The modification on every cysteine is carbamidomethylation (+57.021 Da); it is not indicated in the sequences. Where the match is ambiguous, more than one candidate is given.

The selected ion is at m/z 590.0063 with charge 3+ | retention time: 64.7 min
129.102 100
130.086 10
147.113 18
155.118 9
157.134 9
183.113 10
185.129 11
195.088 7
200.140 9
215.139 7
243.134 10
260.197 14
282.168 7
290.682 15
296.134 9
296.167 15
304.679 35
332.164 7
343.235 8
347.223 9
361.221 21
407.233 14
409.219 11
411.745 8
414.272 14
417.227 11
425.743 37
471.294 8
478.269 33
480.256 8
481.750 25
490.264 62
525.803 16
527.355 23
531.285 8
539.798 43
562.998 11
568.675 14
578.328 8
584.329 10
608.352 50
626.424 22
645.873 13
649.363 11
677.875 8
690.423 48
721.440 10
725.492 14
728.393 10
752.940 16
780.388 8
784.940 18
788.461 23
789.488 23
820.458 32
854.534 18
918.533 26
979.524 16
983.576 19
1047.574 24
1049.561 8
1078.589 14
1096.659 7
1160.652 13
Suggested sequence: KALTGHLEEVVLAM(ox)LK
Chance of being right: 0.99
Other contenders: -
Modifications: oxidation on M14 | Monoisotopic mass: 1766.9964 Da | Error: +0.4 ppm | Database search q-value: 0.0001 | Species: Mus musculus | Neutral mass: 1766.997 Da | Residues whose order the peaks leave open: V11-L12
Fragment matches:
y1-H2O	129.102
b9++	490.264
b6	608.352
y6	690.423
b10++	539.798
b8++	425.743
b6++	304.679
y4	478.269
y15++	820.458
y8	918.533
b9-NH3++	481.750
y9	1047.574
y15-CH4SO++	788.461
y7	789.488
y5-CH4SO	527.355
y6-CH4SO	626.424
b7++	361.221
y9-CH4SO	983.576
y14++	784.940
y1	147.113
y8-CH4SO	854.534
b9	979.524
y14-CH4SO++	752.940
b6-NH3++	296.167
b10	1078.589
y3	407.233
prec-CH4SO+++	568.675
b4	414.272
y2	260.197
y7-CH4SO	725.492
b12++	645.873
y10	1160.652
int AL	185.129
b8-NH3++	417.227
y11++	649.363
int LTGH	409.219
prec-NH3+++	584.329
int LE	243.134
y1-NH3	130.086
b2-NH3	183.113
y13++	728.393
b7	721.440
int AL-CO	157.134
int TGH	296.134
b2	200.140
y3-CH4SO	343.235
b10-NH3++	531.285
b5	471.294
y12++	677.875
int LT	215.139
y10-CH4SO	1096.659
int LAM(ox)	332.164
int GH	195.088

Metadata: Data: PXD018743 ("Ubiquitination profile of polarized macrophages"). The specimen is from Mus musculus. Sample details: material: macrophages; treatment: interleukin-4; extract: K-ε-GG ubiquitin remnant peptide enrichment. enzyme=trypsin. The instrument in this experiment was Q Exactive; ions were fragmented by HCD.